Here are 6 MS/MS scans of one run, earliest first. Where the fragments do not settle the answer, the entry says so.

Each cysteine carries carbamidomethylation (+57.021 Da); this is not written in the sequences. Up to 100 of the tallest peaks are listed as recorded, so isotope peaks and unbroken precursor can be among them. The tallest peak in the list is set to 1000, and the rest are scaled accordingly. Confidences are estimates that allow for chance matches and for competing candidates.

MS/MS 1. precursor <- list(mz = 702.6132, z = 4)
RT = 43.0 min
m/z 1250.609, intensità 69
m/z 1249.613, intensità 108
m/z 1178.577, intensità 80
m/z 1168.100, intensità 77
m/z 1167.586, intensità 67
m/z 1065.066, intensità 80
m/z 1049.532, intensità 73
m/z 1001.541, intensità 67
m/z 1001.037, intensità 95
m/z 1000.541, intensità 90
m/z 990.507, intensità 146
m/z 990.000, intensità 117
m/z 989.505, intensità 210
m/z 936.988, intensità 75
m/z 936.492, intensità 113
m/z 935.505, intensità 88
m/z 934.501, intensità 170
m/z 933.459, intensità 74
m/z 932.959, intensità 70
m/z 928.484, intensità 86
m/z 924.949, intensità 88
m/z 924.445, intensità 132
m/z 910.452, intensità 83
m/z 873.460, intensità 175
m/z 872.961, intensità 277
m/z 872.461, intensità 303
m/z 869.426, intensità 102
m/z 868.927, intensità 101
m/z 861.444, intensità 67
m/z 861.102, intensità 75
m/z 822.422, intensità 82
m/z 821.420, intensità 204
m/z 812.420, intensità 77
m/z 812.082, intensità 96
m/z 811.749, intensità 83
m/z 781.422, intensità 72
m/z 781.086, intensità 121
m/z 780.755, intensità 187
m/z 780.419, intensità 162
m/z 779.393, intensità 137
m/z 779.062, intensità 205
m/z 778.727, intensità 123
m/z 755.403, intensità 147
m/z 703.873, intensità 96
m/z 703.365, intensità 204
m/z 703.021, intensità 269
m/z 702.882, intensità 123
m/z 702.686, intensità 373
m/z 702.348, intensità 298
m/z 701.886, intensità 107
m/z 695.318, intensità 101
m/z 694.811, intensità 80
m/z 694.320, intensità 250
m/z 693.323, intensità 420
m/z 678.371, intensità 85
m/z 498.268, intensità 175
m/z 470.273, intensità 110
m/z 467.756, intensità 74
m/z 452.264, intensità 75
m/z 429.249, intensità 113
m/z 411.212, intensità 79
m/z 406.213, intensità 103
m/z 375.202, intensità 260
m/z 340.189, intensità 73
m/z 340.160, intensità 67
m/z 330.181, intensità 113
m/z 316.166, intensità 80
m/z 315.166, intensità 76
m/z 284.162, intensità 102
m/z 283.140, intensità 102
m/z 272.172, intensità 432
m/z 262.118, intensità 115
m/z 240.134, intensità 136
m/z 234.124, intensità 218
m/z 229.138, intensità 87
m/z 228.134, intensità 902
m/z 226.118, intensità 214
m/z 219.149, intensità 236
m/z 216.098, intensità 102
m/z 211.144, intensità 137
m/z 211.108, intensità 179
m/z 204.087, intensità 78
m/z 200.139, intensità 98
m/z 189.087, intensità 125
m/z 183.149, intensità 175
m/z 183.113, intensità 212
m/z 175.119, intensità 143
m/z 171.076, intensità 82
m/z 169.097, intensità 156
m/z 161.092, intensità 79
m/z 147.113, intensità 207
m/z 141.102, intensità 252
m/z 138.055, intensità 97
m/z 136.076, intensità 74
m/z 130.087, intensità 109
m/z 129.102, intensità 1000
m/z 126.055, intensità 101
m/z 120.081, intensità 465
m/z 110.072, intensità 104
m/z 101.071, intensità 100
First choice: INFVGGNKLQSTGNKAEDIKGTECVK
Probability: 0.99
Chemical formula: C119H199N35O41S | Backbone bonds with an ion: 14 of 25 | Order taken from the database: I1-N2, G5-K8, S11-K15, G21-E23, C24-V25
Fragment matches: imm. Q at 101.071; imm. F at 120.081; y(1)-H2O+ at 129.102; y(1)-NH3+ at 130.087; y(1)+ at 147.113; a(2)+ at 200.139; b(2)-NH3+ at 211.108; b(2)+ at 228.134; b(2)+ iso1 at 229.138; b(3)+ at 375.202; y(3)+ at 406.213; y(7)++ at 411.212; y(8)++ at 467.756; y(6)+ at 693.323; y(22)+++ at 778.727; y(22)+++ iso1 at 779.062; y(22)+++ iso2 at 779.393; y(23)+++ at 811.749; y(23)+++ iso1 at 812.082; y(23)+++ iso2 at 812.420; y(7)+ at 821.420; y(7)+ iso1 at 822.422; y(16)++ at 868.927; y(16)++ iso1 at 869.426; y(17)-NH3++ at 924.445; y(17)-NH3++ iso1 at 924.949; y(17)++ at 932.959; y(17)++ iso1 at 933.459; y(8)+ at 934.501; y(8)+ iso1 at 935.505; y(18)++ at 989.505; y(18)++ iso1 at 990.000; y(18)++ iso2 at 990.507; y(9)+ at 1049.532; y(22)++ at 1167.586; y(10)+ at 1178.577; y(11)+ at 1249.613; y(11)+ iso1 at 1250.609

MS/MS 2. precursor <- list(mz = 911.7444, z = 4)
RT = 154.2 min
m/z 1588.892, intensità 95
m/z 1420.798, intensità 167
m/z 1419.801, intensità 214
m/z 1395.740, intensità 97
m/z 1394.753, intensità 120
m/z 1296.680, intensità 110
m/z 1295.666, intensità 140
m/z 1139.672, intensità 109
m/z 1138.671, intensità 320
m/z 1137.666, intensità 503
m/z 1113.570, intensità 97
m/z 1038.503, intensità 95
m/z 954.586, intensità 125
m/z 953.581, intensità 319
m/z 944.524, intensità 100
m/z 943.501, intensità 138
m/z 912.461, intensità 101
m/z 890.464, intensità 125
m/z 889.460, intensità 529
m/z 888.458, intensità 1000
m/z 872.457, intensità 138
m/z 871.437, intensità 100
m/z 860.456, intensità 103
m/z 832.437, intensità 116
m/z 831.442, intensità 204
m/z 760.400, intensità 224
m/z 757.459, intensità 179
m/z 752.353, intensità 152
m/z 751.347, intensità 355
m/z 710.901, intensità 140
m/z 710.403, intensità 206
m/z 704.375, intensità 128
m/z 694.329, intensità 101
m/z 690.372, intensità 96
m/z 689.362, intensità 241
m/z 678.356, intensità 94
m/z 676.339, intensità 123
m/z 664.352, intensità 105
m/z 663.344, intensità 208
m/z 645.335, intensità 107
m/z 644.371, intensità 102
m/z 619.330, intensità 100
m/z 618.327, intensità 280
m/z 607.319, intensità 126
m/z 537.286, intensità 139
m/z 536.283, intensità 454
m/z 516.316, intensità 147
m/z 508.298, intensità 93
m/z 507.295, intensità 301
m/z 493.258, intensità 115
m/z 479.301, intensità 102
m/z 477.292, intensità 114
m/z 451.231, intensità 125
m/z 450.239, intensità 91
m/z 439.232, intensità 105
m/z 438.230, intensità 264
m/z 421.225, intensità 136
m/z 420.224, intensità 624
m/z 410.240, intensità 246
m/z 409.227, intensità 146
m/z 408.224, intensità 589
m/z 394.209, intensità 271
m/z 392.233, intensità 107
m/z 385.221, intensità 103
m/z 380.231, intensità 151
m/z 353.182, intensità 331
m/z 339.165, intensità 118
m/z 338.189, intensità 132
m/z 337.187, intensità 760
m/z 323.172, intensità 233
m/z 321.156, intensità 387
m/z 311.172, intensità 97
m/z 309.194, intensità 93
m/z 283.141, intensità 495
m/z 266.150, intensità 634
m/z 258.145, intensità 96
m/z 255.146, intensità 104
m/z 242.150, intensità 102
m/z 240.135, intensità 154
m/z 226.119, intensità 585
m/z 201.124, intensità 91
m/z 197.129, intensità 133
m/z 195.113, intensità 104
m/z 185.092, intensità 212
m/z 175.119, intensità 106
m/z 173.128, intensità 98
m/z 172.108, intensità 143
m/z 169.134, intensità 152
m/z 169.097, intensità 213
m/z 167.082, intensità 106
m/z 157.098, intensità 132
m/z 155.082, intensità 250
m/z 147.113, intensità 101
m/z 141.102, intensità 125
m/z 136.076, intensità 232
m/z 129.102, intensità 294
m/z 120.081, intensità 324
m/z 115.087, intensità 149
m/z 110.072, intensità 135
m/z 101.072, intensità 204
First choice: PSPAPPAAAQPPAAAVPGPSVPQPAPGQPSPVLQLQQK
Probability: 0.99
Chemical formula: C165H263N45O48 | Backbone bonds with an ion: 16 of 37 | Order taken from the database: P1-S2, P3-A4, P6-A7, P11-A15, P17-A25, P26-Q28, P29-S30, P31-V32, L35-Q37
Fragment matches: imm. Q at 101.072; y(1)-H2O+ at 129.102; y(1)+ at 147.113; a(2)+ at 157.098; b(2)-H2O+ at 167.082; b(2)+ at 185.092; internal APG at 226.119; internal PAA at 240.135; internal AAV at 242.150; y(2)-NH3+ at 258.145; internal PAP at 266.150; internal PGQ at 283.141; internal PAAA at 311.172; internal QPP at 323.172; internal APPA at 337.187; internal APPA iso1 at 338.189; internal PGPS at 339.165; b(4)+ at 353.182; y(3)-H2O+ at 385.221; internal AQPP at 394.209; internal PPAAA at 408.224; internal PPAAA iso1 at 409.227; internal PAAAV at 410.240; internal PAAAQ at 439.232; b(5)+ at 450.239; internal PAPGQ at 451.231; y(8)++ at 477.292; internal PPAAAV at 507.295; internal PPAAAV iso1 at 508.298; y(4)+ at 516.316; internal PPAAAQ at 536.283; internal PPAAAQ iso1 at 537.286; b(7)+ at 618.327; b(7)+ iso1 at 619.330; y(5)+ at 644.371; b(8)+ at 689.362; y(13)++ at 710.403; y(13)++ iso1 at 710.901; y(6)+ at 757.459; b(9)+ at 760.400; b(10)-NH3+ at 871.437; b(10)+ at 888.458; b(10)+ iso1 at 889.460; b(10)+ iso2 at 890.464; y(8)+ at 953.581; y(8)+ iso1 at 954.586; y(10)+ at 1137.666; y(10)+ iso1 at 1138.671; y(10)+ iso2 at 1139.672; b(15)+ at 1295.666; b(15)+ iso1 at 1296.680; b(16)+ at 1394.753; y(13)+ at 1419.801; y(13)+ iso1 at 1420.798

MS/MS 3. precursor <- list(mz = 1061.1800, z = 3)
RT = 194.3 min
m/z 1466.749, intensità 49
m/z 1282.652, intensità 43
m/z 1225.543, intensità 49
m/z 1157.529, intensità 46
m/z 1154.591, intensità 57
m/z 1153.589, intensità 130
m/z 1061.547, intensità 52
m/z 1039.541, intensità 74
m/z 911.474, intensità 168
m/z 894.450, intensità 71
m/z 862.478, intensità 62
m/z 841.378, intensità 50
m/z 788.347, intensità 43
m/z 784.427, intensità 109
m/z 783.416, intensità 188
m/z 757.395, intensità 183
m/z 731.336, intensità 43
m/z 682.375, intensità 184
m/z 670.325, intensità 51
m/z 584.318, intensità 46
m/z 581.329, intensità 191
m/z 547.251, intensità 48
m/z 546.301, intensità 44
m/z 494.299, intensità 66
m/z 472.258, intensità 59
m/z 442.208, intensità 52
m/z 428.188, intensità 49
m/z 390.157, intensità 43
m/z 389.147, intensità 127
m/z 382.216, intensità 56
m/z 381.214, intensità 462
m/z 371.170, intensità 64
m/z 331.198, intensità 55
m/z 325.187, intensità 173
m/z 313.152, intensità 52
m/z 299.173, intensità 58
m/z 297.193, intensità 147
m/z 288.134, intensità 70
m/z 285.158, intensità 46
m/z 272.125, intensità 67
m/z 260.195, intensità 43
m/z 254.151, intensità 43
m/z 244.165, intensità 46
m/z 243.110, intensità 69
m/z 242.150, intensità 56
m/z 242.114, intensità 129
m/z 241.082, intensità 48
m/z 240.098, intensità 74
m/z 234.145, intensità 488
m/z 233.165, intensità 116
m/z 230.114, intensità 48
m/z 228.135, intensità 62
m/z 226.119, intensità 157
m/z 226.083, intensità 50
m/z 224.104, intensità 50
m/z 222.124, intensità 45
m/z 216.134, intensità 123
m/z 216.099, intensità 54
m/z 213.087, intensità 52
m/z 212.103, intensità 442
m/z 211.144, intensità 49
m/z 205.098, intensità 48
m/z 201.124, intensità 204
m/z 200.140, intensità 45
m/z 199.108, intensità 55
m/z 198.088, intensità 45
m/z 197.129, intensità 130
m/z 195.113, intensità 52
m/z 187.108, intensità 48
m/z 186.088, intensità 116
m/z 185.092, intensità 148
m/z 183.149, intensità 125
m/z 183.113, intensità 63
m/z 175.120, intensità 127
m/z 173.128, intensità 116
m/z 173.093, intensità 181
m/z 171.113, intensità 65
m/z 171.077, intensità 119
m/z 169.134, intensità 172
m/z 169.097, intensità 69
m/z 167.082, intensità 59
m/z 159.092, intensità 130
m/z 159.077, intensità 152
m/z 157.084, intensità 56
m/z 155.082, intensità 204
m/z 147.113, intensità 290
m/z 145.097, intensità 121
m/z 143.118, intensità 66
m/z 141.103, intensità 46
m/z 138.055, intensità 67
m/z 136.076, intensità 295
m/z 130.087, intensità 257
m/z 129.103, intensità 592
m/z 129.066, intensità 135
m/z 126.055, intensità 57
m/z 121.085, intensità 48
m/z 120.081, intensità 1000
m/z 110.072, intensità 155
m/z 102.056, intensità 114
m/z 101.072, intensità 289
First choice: TAFGTSTTGFGTNPGGLFGQQNQQTTSLFSK isolated at M+1
Probability: 0.90
Chemical formula: C139H210N38O48 | Backbone bonds with an ion: 12 of 30 | Order taken from the database: T1-A2, F3-F18, G19-Q21
Fragment matches: imm. Q at 101.072; imm. F at 120.081; imm. F iso1 at 121.085; y(1)-H2O+ at 129.103; y(1)-NH3+ at 130.087; a(2)+ at 145.097; y(1)+ at 147.113; b(2)-H2O+ at 155.082; b(2)+ at 173.093; internal PGG at 212.103; y(2)-H2O+ at 216.134; internal GGL at 228.135; y(2)+ at 234.145; internal TNP at 313.152; internal PGGL at 325.187; internal QQN at 371.170; y(3)+ at 381.214; y(3)+ iso1 at 382.216; internal GQQN at 428.188; internal PGGLF at 472.258; y(4)+ at 494.299; b(6)-H2O+ at 547.251; y(5)+ at 581.329; y(6)+ at 682.375; y(7)+ at 783.416; y(8)-NH3+ at 894.450; y(8)+ at 911.474; y(9)+ at 1039.541; y(10)+ at 1153.589; y(10)+ iso1 at 1154.591; b(13)-H2O+ at 1225.543; y(13)+ at 1466.749

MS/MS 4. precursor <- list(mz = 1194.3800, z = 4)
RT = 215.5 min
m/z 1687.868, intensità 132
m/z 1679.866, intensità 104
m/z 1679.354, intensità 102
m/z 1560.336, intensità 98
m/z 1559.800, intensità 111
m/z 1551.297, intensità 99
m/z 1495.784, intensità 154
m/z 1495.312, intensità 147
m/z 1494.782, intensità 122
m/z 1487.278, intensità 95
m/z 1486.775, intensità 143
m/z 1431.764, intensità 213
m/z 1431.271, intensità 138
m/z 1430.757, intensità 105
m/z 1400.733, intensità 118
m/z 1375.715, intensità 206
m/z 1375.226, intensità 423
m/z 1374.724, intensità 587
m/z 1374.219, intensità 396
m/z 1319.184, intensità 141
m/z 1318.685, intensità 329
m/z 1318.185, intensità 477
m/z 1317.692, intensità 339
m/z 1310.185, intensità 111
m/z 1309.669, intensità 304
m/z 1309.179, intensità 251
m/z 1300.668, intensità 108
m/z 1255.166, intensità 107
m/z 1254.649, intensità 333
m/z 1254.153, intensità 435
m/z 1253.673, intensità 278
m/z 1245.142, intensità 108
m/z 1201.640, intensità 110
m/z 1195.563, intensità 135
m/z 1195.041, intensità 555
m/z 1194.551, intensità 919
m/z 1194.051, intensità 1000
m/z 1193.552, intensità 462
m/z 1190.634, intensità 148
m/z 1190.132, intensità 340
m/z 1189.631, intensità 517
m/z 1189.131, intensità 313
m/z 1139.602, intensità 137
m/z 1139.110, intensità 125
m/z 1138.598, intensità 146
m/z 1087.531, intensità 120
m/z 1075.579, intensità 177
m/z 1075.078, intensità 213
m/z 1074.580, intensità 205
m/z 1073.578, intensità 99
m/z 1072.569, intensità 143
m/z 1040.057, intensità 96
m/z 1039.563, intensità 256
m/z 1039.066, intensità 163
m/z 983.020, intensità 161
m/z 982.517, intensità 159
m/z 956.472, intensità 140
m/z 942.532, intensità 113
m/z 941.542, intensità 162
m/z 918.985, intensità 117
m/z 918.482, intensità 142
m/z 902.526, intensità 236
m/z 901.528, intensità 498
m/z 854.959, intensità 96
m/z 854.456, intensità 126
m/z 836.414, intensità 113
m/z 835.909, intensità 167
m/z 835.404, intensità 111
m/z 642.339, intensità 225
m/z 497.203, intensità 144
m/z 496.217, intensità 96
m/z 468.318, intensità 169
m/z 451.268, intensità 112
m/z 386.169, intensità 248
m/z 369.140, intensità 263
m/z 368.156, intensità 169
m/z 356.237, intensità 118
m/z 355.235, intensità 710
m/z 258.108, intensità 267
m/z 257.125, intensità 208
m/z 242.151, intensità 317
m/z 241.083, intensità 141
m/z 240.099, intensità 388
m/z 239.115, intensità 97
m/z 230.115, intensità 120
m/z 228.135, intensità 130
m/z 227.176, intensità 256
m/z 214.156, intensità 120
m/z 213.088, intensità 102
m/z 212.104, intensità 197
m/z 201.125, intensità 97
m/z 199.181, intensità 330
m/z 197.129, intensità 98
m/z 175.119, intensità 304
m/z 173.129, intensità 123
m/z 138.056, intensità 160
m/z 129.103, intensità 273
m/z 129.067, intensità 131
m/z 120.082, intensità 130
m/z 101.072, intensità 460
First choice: LLQLKSEEMQTVQQEQLLQETQALQQSFLSEKDSLLQRER isolated at M+1
Probability: 0.80
Also possible: LLQLKSEEMQTVQQEQ[Deamidated]LLQETQALQQSFLSEKDSLLQRER (0.05)
Fragment matches (first sequence): imm. Q at 101.072; imm. F at 120.082; internal TV-CO at 173.129; y(1)+ at 175.119; a(2)+ at 199.181; internal TV at 201.125; internal QT-H2O at 212.104; internal LQ-CO at 214.156; b(2)+ at 227.176; internal VQ at 228.135; internal QT at 230.115; internal QE-H2O at 240.099; internal LQ at 242.151; internal QQ at 257.125; internal QE at 258.108; b(3)+ at 355.235; b(3)+ iso1 at 356.237; internal QQE-H2O at 368.156; internal QQE at 386.169; y(7)++ at 451.268; b(4)+ at 468.318; b(11)-H2O++ at 642.339; y(14)++ at 854.456; y(14)++ iso1 at 854.959; y(7)+ at 901.528; y(7)+ iso1 at 902.526; y(15)++ at 918.482; y(15)++ iso1 at 918.985; b(8)+ at 941.542; y(16)++ at 982.517; y(16)++ iso1 at 983.020; y(17)++ at 1039.066; y(17)++ iso1 at 1039.563; y(17)++ iso2 at 1040.057; b(9)+ at 1072.569; b(9)+ iso1 at 1073.578; y(18)++ at 1074.580; y(18)++ iso1 at 1075.078; y(18)++ iso2 at 1075.579; y(19)++ at 1138.598; y(19)++ iso1 at 1139.110; y(19)++ iso2 at 1139.602; y(20)++ at 1189.131; prec-H2O++++ at 1189.631; y(21)++ at 1253.673; y(22)-NH3++ at 1309.179; y(22)++ at 1317.692; y(22)++ iso1 at 1318.185; y(22)++ iso2 at 1318.685; y(22)++ iso3 at 1319.184; y(23)++ at 1374.219; y(23)++ iso1 at 1374.724; y(23)++ iso2 at 1375.226; b(12)+ at 1400.733; y(24)++ at 1430.757; y(25)++ at 1494.782

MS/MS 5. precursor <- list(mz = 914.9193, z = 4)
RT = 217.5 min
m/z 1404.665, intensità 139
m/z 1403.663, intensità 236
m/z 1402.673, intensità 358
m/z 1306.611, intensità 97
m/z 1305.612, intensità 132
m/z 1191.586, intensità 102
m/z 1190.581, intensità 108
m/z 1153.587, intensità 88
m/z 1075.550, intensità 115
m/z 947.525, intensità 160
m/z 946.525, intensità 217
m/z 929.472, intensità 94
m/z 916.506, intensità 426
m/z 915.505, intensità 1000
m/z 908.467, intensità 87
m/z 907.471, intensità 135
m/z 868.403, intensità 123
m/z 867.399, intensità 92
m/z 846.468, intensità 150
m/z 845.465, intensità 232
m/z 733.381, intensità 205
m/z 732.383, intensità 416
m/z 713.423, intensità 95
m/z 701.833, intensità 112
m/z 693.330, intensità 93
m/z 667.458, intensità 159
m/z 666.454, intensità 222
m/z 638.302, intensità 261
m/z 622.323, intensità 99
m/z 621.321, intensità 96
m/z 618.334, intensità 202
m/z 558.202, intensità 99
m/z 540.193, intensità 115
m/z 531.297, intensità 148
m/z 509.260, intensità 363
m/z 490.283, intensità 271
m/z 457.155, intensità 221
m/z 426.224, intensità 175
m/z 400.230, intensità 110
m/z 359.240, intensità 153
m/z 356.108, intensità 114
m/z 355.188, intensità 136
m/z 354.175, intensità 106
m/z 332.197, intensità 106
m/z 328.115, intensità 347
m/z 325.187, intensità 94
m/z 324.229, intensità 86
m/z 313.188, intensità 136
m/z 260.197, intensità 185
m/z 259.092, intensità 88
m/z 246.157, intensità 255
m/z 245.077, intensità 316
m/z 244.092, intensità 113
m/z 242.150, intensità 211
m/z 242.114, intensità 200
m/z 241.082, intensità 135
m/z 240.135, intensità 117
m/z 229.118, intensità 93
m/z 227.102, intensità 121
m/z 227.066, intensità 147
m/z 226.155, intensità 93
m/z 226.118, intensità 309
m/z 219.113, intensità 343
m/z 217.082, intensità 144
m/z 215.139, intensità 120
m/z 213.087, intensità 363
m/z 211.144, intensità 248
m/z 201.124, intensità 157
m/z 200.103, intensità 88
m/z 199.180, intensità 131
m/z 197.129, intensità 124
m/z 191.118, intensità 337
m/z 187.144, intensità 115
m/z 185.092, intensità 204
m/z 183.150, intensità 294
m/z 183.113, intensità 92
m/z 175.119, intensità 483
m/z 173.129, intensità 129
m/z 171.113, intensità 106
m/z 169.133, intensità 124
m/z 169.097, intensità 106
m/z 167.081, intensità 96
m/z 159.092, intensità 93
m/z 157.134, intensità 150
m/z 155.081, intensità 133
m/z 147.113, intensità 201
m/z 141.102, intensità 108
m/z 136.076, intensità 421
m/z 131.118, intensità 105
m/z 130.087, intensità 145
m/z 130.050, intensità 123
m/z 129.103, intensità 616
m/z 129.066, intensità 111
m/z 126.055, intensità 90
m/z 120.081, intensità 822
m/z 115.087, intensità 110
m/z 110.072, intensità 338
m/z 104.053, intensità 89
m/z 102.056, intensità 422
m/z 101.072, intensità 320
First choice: AFLQAILEHEEENEEEDEVPDDETLNQMIAR
Probability: 0.99
Chemical formula: C154H238N40O61S | Backbone bonds with an ion: 15 of 30 | Order taken from the database: A1-F2, Q4-A5, I6-V19
Fragment matches: imm. Q at 101.072; imm. E at 102.056; imm. M at 104.053; imm. H at 110.072; imm. F at 120.081; y(1)+ at 175.119; a(2)+ at 191.118; b(2)+ at 219.113; y(2)+ at 246.157; internal LQA at 313.188; internal PDD at 328.115; b(3)+ at 332.197; y(3)+ at 359.240; internal PDDE at 457.155; y(4)+ at 490.283; b(5)+ at 531.297; internal PDDET at 558.202; y(5)+ at 618.334; y(12)-NH3++ at 693.330; y(12)++ at 701.833; y(6)+ at 732.383; y(6)+ iso1 at 733.381; y(7)+ at 845.465; y(7)+ iso1 at 846.468; y(8)-NH3+ at 929.472; y(8)+ at 946.525; y(8)+ iso1 at 947.525; y(9)+ at 1075.550; y(10)+ at 1190.581; y(10)+ iso1 at 1191.586; y(11)+ at 1305.612; y(11)+ iso1 at 1306.611; y(12)+ at 1402.673

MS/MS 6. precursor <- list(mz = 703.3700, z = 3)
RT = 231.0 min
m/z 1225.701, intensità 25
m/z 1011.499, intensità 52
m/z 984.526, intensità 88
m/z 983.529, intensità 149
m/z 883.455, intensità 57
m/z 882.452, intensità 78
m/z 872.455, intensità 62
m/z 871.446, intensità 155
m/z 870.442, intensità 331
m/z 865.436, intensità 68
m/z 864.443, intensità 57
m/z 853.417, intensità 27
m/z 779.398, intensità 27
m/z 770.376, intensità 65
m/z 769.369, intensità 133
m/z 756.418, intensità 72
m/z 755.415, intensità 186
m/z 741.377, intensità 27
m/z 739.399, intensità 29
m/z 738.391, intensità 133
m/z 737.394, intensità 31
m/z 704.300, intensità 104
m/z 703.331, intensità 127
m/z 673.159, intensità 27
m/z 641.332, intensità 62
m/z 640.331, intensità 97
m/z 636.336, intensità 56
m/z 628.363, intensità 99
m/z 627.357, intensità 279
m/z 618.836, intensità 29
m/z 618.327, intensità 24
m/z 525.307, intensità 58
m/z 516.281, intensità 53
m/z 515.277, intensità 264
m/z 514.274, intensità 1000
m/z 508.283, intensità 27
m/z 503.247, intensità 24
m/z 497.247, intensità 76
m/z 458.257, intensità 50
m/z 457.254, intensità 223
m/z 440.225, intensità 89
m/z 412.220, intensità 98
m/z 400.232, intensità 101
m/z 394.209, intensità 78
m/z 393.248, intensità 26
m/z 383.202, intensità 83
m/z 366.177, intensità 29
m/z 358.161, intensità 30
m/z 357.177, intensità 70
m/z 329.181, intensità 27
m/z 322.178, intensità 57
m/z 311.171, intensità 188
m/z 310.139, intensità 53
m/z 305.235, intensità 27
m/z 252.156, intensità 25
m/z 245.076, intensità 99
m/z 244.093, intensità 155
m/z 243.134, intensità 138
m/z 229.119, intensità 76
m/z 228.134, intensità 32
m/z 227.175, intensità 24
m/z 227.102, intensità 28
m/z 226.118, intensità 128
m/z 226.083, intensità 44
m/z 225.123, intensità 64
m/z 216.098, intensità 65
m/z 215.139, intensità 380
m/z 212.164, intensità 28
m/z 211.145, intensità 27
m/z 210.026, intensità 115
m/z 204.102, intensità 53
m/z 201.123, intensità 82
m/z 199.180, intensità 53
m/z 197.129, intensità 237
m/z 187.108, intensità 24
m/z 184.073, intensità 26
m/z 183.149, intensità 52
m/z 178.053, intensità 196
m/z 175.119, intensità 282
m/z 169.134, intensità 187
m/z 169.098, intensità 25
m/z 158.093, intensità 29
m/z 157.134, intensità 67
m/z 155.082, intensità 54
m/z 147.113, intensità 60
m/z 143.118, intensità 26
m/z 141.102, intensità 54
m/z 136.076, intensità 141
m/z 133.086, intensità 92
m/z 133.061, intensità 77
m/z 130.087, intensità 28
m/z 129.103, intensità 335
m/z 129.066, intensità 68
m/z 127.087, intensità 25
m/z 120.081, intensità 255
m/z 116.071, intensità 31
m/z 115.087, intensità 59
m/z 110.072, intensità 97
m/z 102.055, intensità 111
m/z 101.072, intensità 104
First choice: ELPVNTLDELIDQLGGPQR isolated at M+1
Probability: 0.90
Chemical formula: C91H151N25O32 | Backbone bonds with an ion: 11 of 18 | Order taken from the database: E1-L2, P3-D8, P17-Q18
Fragment matches: imm. Q at 101.072; a(1)+ at 102.055; internal GP-CO at 127.087; internal GP at 155.082; y(1)-NH3+ at 158.093; internal PV-CO at 169.134; y(1)+ at 175.119; internal LP-CO at 183.149; internal PV at 197.129; internal LI-CO at 199.180; internal LD-CO at 201.123; internal LP at 211.145; a(2)+ at 215.139; internal NT at 216.098; b(2)-H2O+ at 225.123; internal PQ at 226.118; internal LI at 227.175; internal LGG at 228.134; internal LD at 229.119; b(2)+ at 243.134; internal DQ at 244.093; internal DE at 245.076; internal PVN at 311.171; b(3)-H2O+ at 322.178; internal NTL at 329.181; internal IDQ at 357.177; internal LDE at 358.161; y(3)-NH3+ at 383.202; y(3)+ at 400.232; internal PVNT at 412.220; y(4)-NH3+ at 440.225; y(4)+ at 457.254; y(4)+ iso1 at 458.257; y(5)-NH3+ at 497.247; y(5)+ at 514.274; y(5)+ iso1 at 515.277; y(5)+ iso2 at 516.281; internal PVNTL at 525.307; y(6)+ at 627.357; y(6)+ iso1 at 628.363; b(6)-H2O+ at 636.336; internal PVNTLD at 640.331; internal PVNTLD iso1 at 641.332; y(7)-NH3+ at 738.391; y(7)-NH3+ iso1 at 739.399; y(7)+ at 755.415; y(7)+ iso1 at 756.418; y(8)-NH3+ at 853.417; b(8)-H2O+ at 864.443; b(8)-NH3+ at 865.436; y(8)+ at 870.442; y(8)+ iso1 at 871.446; y(8)+ iso2 at 872.455; b(8)+ at 882.452; b(8)+ iso1 at 883.455; y(9)+ at 983.529; y(9)+ iso1 at 984.526; b(9)+ at 1011.499

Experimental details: Sample organism: Homo sapiens. The study maps proteome changes in primary human peripheral blood mononuclear cells after inflammatory stimulation and after treatment of activated cells with the glucocorticoid dexamethasone. This dataset holds the nuclear protein fraction of stimulated, dexamethasone-treated cells from three donors, each split into four fractions and measured twice. Conditions of this sample: material: peripheral blood mononuclear cells; treatment: inflammatory stimulation plus dexamethasone; extract: nuclear proteins; method: Q Exactive LC-MS/MS. The protein sample was treated with trypsin for digestion. Ion dissociation was performed by HCD.